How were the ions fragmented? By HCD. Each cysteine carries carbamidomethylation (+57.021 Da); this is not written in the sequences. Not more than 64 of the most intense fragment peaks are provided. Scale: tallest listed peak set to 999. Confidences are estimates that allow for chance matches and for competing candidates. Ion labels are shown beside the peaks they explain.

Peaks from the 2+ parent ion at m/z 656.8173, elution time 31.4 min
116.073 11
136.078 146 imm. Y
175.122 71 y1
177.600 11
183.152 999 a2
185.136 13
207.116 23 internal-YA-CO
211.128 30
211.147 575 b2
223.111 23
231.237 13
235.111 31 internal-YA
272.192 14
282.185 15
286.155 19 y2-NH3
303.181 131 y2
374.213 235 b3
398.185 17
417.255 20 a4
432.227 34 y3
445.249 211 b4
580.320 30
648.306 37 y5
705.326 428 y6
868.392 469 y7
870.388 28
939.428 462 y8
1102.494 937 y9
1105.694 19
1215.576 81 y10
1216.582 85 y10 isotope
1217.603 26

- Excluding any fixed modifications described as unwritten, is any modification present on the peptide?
  No, there is none to report.

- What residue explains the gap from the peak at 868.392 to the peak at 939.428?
  That is a gap of 71.036, so it matches alanine (A) (residue mass 71.037).

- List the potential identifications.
  PIYAYGSEEQR
Conf.: confident

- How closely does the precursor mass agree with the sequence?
  The error is +8.0 ppm, given a calculated m/z of 656.8120.